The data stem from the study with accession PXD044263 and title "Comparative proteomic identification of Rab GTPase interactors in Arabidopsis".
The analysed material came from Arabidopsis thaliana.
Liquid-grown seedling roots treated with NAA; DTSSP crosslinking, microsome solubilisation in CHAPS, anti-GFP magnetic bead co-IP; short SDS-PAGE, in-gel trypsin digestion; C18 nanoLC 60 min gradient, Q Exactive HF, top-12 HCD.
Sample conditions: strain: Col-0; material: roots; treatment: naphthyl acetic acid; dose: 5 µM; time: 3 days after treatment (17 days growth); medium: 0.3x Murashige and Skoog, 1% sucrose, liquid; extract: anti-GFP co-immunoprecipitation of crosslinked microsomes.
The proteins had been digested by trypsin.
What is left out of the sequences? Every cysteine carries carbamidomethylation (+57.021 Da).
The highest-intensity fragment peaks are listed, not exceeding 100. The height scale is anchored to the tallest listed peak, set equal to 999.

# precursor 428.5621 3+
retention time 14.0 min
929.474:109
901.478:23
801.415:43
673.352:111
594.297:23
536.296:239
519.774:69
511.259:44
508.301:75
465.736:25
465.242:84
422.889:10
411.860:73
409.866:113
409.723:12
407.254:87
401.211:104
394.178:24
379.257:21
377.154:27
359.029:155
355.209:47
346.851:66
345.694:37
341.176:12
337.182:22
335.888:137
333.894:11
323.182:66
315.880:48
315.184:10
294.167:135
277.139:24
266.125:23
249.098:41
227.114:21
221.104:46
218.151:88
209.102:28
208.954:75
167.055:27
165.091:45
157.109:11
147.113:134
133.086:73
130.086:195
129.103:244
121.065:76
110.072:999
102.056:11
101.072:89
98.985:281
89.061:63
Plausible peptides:
- RHLEHQQHAK: almost certain, 99%
PTMs: none
Chemical formula: C54H86N22O15
Theoretical neutral mass: 1282.6643 Da
Cleavages seen: 8 of 9
Source protein: AT4g30010/F6G3_40 (At4g30010, Q9SZV4)
Residues: 76-85
Species: Arabidopsis thaliana
Precursor neutral mass: 1282.664 Da
Stretches of unproven order: R1-H2
Fragment matches: 101.07 [Imm-Q], 102.06 [Imm-E], 110.07 [Imm-H], 129.10 [y1-H2O], 130.09 [y1-NH3], 147.11 [y1], 209.10 [internal HA], 218.15 [y2], 266.13 [internal HQ], 277.14 [b2-NH3], 294.17 [b2], 337.18 [b5(2+)], 355.21 [y3], 379.26 [a3], 401.21 [b6(2+)], 407.25 [b3], 422.89 [precursor-NH3(3+)], 465.24 [b7(2+)], 508.30 [a4], 536.30 [b4], 594.30 [y5-NH3], 673.35 [b5], 801.42 [b6], 901.48 [a7], 929.47 [b7]